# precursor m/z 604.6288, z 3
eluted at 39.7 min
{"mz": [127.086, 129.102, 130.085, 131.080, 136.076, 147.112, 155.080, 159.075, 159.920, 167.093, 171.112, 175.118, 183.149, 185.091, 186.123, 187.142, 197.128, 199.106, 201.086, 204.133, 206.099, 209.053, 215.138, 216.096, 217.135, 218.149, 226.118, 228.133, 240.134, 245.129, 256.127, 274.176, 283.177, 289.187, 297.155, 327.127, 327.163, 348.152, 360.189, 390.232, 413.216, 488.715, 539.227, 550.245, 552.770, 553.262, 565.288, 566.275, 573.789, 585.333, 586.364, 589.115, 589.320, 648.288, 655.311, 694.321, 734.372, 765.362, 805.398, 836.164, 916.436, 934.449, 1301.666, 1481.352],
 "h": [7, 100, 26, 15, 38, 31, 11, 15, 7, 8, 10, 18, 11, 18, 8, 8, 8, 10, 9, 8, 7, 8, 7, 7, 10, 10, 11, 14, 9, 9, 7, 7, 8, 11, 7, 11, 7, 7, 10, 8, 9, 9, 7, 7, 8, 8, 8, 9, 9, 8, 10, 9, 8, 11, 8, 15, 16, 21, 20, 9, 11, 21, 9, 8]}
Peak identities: 129.102 (y1-H2O), 130.085 (y1-NH3), 147.112 (y1), 199.106 (b2-NH3), 390.232 (y3), 565.288 (b5), 694.321 (b6), 734.372 (y6), 765.362 (b7), 805.398 (y7), 916.436 (y8-H2O), 934.449 (y8)
Shortlist:
  KSMAFEAIEAESQKDK [99%]
PTMs: none
Mass error: -6.9 ppm
Matched intensity: 36%
Bond coverage: 8 of 15
Source protein: Translation initiation factor IF-2 (infB, A0A0K2GJQ7)
Position in protein: 182-197
Neutral mass: 1810.865 Da
Residues whose order the peaks leave open: K1-F5, E11-Q13, K14-D15

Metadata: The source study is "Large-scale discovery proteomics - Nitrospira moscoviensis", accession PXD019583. Origin (species): Nitrospira moscoviensis. Conditions of this sample: run type: fraction series; strain: M-1; genome: NZ_CP011801.1; material: cells; medium: NOB mineral salts medium with nitrite; setting: membrane bioreactor, steady state; extract: soluble protein fraction, high pH reversed-phase fractionated; fraction: high pH fraction 3. enzyme=trypsin. Note that the instrument was Q Exactive.